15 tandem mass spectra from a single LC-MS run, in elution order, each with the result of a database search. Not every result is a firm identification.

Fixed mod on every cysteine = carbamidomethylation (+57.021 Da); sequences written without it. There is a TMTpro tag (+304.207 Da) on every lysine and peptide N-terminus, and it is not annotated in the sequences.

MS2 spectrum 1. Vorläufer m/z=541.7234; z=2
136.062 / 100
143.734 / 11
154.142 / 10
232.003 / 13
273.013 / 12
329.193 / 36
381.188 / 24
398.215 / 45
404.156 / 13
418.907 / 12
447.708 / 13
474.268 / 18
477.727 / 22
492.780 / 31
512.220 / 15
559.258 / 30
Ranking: unknown

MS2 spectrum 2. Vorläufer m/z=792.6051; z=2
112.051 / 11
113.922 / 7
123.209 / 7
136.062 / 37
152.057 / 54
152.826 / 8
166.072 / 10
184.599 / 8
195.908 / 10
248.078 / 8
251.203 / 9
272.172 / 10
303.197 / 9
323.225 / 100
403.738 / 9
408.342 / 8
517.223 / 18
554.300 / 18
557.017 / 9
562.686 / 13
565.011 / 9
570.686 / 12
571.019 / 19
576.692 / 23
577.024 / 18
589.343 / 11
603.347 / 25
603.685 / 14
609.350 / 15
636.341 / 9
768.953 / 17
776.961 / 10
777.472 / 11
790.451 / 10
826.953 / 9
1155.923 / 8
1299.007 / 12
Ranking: unassigned

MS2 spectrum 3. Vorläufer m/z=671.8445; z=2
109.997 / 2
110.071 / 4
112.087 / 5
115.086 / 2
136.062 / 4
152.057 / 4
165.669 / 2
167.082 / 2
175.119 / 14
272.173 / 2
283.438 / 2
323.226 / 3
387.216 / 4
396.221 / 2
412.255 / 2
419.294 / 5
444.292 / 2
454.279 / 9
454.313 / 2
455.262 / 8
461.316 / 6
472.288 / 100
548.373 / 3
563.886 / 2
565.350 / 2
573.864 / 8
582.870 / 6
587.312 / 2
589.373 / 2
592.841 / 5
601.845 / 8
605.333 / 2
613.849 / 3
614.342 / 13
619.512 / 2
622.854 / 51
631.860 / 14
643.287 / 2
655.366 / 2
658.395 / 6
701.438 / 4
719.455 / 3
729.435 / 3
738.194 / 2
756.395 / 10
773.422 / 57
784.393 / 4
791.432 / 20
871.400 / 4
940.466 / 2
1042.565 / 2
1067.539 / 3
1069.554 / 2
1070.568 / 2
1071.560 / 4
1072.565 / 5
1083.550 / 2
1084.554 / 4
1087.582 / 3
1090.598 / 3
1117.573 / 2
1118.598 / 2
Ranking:
1) RQS[Phospho]DPSIR, probability 80%
Fragment matches: y1 at 175.12, y4 at 472.29, y5 at 587.31, b1 at 461.32, b2 at 589.37, b4 at 871.40, y4-H2O at 454.28, y4-NH3 at 455.26, y7-H3PO4 at 784.39, b3-H3PO4 at 658.40, b4-H3PO4 at 773.42, b4-H3PO4^2 at 387.22, prec-H3PO4^2 at 622.85, Imm-R-NH3 at 112.09

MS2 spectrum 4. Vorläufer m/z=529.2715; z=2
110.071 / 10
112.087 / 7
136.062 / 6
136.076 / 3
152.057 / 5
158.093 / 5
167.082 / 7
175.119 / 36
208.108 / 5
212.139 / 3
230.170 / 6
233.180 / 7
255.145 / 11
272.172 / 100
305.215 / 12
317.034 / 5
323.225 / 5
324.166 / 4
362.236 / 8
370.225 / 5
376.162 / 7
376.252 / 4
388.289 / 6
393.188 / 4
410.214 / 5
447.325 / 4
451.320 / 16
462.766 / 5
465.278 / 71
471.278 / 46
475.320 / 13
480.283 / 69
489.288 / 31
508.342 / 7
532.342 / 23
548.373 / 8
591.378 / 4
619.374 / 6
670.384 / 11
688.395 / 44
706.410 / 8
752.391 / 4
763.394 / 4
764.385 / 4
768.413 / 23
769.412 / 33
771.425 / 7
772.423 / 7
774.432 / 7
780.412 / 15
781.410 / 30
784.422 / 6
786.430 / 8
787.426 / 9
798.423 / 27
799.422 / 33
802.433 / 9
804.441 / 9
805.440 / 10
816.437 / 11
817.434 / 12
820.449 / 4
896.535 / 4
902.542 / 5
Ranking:
1) GLSGS[Phospho]PR, probability 75%
Fragment matches: y1 at 175.12, y2 at 272.17, b1 at 362.24, b2 at 475.32, b4 at 619.37, y1-NH3 at 158.09, y2-NH3 at 255.15, b5-H3PO4 at 688.40, a2 at 447.33, a4 at 591.38, prec-H3PO4^2 at 480.28, Imm-R-NH3 at 112.09, whole tag at 305.22

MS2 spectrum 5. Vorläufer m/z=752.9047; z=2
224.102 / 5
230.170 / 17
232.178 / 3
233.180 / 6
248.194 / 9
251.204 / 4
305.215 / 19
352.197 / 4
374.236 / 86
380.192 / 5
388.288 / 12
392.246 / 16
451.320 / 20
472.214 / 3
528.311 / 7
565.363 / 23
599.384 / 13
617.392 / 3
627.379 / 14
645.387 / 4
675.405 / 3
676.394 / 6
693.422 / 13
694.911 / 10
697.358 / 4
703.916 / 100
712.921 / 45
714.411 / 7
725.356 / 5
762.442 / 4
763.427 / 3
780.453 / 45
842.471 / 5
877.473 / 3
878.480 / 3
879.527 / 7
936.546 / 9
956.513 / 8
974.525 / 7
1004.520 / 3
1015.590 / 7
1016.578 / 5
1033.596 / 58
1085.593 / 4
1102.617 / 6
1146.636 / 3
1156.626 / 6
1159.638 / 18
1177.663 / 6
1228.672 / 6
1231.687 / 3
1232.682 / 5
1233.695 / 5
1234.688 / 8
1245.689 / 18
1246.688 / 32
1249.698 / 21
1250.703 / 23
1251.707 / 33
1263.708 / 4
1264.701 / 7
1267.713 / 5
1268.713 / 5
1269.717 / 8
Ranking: not identified

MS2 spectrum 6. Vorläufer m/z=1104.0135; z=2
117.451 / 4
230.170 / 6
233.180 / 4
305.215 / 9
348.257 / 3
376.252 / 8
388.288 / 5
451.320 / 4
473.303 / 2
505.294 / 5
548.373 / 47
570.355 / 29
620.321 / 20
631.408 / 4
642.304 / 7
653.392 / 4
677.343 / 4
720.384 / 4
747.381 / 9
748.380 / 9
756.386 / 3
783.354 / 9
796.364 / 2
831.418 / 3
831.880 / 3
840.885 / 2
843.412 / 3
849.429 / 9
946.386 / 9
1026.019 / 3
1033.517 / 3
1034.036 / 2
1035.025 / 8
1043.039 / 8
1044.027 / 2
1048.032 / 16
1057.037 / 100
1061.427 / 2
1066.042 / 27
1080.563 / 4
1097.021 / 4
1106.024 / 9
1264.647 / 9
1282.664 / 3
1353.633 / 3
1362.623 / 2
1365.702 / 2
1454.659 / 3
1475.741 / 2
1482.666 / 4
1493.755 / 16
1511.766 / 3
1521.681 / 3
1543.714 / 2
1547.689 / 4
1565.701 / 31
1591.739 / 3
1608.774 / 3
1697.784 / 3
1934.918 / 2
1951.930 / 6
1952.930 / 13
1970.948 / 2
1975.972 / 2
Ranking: none found

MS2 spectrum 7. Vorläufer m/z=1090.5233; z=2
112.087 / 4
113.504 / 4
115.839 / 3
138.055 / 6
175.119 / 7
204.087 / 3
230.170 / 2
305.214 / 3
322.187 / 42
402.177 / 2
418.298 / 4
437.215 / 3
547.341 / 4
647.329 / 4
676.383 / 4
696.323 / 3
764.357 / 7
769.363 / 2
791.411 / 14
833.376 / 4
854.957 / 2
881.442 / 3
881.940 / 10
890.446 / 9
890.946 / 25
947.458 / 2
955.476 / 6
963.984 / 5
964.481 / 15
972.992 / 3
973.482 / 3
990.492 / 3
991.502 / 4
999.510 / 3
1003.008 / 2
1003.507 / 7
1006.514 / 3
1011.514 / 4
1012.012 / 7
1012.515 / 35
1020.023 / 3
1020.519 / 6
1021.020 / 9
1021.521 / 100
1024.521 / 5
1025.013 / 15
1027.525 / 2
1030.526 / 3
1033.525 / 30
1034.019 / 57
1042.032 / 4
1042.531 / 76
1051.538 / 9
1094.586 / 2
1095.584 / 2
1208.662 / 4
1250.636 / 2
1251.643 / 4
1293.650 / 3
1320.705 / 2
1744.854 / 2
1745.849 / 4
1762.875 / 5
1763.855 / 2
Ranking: no peptide assigned

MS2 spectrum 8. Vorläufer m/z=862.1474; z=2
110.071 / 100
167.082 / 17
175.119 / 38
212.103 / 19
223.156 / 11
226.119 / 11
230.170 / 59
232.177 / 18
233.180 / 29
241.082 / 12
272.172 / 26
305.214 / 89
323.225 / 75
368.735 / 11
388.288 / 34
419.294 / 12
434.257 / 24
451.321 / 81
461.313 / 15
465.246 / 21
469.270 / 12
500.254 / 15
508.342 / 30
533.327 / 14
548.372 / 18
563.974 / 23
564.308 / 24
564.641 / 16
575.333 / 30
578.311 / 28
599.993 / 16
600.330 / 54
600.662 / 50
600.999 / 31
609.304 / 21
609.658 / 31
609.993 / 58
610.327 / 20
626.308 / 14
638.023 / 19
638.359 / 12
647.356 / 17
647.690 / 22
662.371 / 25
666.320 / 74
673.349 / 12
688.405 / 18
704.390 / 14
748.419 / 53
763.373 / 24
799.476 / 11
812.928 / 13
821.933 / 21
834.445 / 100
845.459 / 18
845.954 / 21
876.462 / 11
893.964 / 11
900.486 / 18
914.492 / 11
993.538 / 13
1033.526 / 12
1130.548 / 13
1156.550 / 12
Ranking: unassigned

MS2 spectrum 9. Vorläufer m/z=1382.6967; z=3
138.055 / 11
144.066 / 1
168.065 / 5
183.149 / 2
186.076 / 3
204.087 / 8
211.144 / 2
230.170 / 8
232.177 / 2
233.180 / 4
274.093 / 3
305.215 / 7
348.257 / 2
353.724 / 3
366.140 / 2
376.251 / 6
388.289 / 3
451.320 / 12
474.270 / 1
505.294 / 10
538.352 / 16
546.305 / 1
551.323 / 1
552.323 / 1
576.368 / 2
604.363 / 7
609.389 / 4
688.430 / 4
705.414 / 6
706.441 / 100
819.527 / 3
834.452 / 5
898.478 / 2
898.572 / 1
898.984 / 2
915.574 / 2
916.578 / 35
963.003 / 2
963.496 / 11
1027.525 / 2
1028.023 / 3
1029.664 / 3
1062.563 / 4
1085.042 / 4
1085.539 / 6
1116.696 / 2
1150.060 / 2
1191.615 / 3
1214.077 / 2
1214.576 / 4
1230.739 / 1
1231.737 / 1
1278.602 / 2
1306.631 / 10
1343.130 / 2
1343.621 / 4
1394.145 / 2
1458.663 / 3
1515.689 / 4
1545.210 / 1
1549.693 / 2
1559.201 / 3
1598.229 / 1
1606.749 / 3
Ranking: no confident match

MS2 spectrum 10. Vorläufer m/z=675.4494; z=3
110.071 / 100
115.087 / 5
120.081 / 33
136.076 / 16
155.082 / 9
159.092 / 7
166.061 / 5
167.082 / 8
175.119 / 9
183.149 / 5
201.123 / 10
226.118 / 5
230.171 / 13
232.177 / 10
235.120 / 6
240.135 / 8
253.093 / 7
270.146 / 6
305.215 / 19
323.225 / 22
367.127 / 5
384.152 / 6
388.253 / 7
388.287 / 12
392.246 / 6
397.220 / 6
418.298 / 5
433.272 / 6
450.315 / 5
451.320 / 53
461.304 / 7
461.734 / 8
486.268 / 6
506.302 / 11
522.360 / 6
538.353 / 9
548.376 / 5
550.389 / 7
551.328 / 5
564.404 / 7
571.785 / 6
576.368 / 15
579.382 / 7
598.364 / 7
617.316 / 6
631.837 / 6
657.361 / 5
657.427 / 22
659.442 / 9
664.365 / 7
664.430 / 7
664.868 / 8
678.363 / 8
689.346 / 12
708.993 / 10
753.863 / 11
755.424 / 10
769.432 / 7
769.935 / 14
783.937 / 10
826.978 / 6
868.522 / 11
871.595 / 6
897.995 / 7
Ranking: unknown

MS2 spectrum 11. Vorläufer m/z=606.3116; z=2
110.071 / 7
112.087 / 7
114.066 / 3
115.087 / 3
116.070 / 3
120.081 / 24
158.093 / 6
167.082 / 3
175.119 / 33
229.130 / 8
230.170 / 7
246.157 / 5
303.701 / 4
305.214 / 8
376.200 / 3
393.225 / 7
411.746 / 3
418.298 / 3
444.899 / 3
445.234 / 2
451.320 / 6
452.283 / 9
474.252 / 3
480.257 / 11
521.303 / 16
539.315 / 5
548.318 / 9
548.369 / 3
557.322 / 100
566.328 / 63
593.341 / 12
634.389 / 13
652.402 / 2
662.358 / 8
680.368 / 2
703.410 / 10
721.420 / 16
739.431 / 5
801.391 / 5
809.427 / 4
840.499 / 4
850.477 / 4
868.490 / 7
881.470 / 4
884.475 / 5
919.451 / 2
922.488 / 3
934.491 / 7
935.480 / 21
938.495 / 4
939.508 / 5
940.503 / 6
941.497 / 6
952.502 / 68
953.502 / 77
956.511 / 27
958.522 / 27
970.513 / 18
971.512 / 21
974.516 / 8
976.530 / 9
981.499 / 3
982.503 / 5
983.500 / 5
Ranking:
1) FS[Phospho]ISFAR, probability 98%
Elemental formula: C47[13C]7H84N11[15N]2O16P
Fragment matches: y1 at 175.12, y2 at 246.16, y3 at 393.23, y4 at 480.26, y5 at 593.34, b1 at 452.28, y1-NH3 at 158.09, y2-NH3 at 229.13, y3-NH3 at 376.20, y6-H3PO4 at 662.36, b2-H3PO4 at 521.30, b3-H3PO4 at 634.39, b4-H3PO4 at 721.42, b4-H2O at 801.39, b5-H3PO4 at 868.49, prec-H3PO4^2 at 557.32, Imm-R-NH3 at 112.09, Imm-F at 120.08, whole tag at 305.21

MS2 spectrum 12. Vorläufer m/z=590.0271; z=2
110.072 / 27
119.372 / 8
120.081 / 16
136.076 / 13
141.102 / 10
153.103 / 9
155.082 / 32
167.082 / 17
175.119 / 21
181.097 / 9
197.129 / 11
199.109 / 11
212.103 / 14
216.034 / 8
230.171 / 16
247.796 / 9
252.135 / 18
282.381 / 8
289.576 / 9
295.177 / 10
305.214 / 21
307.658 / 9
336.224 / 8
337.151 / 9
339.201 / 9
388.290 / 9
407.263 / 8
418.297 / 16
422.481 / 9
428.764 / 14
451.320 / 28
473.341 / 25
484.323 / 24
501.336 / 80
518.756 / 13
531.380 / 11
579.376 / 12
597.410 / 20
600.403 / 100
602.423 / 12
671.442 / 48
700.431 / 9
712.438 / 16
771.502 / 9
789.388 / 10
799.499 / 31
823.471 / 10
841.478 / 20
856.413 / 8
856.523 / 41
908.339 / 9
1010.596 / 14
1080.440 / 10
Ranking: unidentified

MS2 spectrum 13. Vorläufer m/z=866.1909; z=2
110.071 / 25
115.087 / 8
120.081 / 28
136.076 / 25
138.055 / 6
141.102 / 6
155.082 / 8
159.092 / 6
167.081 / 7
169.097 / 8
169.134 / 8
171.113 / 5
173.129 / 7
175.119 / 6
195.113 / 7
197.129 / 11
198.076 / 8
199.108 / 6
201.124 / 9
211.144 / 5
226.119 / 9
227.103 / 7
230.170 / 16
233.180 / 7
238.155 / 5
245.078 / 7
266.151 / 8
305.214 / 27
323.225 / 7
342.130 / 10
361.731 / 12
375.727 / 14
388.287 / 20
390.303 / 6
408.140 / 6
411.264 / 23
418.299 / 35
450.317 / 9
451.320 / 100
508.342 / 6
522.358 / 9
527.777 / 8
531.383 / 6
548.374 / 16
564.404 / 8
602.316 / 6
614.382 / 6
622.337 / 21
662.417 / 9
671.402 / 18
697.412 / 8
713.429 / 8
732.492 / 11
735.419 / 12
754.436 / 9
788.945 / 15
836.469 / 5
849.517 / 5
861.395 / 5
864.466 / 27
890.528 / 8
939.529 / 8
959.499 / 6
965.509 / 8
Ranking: no reliable match

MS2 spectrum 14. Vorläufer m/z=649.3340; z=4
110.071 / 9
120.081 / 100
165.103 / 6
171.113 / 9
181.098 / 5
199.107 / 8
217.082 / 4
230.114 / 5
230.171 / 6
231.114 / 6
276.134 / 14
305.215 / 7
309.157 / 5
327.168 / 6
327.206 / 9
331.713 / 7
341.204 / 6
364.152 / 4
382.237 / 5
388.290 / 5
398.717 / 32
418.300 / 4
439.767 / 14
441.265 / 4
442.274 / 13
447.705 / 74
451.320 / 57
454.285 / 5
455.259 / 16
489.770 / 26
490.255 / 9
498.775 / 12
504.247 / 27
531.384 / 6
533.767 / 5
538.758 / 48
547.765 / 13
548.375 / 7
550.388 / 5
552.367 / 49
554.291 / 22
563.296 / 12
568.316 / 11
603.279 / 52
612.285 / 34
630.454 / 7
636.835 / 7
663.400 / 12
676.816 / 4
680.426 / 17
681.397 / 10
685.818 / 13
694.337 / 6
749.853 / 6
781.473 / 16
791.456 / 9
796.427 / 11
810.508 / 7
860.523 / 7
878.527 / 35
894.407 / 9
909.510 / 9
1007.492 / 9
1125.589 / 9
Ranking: none found

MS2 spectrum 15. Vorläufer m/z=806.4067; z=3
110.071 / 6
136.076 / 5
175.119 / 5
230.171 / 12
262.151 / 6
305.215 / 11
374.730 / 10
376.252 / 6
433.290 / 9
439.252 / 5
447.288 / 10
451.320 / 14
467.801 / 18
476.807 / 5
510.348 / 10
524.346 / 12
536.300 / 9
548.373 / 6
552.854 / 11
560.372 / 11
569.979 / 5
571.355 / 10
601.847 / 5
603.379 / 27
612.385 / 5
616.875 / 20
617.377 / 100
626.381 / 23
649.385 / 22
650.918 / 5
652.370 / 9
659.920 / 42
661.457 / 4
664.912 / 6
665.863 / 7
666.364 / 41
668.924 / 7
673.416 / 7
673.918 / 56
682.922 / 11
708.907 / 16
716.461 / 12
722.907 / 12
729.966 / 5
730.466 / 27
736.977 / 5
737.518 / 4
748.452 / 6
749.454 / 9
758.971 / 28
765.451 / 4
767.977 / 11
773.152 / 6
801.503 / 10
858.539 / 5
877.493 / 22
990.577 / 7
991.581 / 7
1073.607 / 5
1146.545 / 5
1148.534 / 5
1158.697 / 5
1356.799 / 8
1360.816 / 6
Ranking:
1) SGSIVELIAGGGSSCS[Phospho]PVLSR, probability 60%
2) SGSIVELIAGGGSS[Phospho]CSPVLSR, probability 15%
3) SGSIVELIAGGGS[Phospho]SCSPVLSR, probability 15%
The site of the modification is ambiguous.
Fragment matches under the best match: y1 at 175.12, y2 at 262.15, y5 at 571.36, b3 at 536.30, b4 at 649.39, b5 at 748.45, b6 at 877.49, b7 at 990.58, whole tag at 305.22, b7+i at 991.58

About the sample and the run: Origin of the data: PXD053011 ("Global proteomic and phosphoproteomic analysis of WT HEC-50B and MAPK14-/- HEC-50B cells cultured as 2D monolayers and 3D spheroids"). Species: Homo sapiens. Sample details: strain: HEC-50B; material: cells; time: 12 days culture; extract: phosphopeptides (Fe-NTA enrichment); mixed conditions: wild type and MAPK14 knockout, 2D monolayer and 3D spheroid; fraction: 4. Digestion: trypsin. For these measurements the instrument was Orbitrap Exploris 480 and fragmentation was done by HCD.